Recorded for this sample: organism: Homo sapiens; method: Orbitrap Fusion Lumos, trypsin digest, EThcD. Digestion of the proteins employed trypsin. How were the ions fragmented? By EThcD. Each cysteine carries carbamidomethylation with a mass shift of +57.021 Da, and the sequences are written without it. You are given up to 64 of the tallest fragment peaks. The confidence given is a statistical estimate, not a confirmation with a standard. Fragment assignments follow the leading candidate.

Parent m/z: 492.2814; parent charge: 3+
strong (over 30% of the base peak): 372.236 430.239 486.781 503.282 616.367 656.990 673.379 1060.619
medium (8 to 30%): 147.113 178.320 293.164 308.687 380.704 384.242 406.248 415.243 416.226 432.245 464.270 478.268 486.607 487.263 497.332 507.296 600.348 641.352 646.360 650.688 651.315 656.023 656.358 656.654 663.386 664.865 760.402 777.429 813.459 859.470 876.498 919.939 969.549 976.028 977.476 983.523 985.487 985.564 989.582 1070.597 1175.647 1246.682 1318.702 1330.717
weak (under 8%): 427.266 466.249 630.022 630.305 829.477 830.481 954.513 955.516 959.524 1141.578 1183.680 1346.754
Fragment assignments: [(1060.619, "c10"), (616.367, "y6"), (430.239, "b8²⁺"), (673.379, "c13²⁺"), (503.282, "y5"), (486.781, "b9²⁺"), (760.402, "b7"), (380.704, "b7²⁺"), (989.582, "c9"), (656.358, "b13-NH3²⁺"), (416.226, "z4"), (646.360, "b6"), (415.243, "y8²⁺"), (406.248, "c3"), (507.296, "c4"), (1070.597, "z11"), (876.498, "c8"), (663.386, "c6"), (813.459, "z8"), (859.470, "b8"), (1330.717, "z13"), (969.549, "z10"), (487.263, "z5"), (432.245, "y4"), (1175.647, "c11"), (478.268, "b9-NH3²⁺"), (600.348, "z6"), (664.865, "b13²⁺"), (777.429, "c7"), (1246.682, "c12"), (147.113, "y1"), (308.687, "y6²⁺"), (293.164, "c2"), (985.564, "y10"), (486.607, "p-NH3³⁺"), (1183.680, "z12"), (830.481, "y8 isotope"), (829.477, "y8")]
Candidates:
1. KM(ox)LTGVNVLADAVK | 0.99
Elemental formula: C64H115N17O20S
Monoisotopic mass: 1473.8225 Da
Precursor error: -0.1 ppm
Intensity explained: 73%
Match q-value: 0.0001
Measured neutral mass: 1473.822 Da
Order not fixed by the main ion series: G5-V6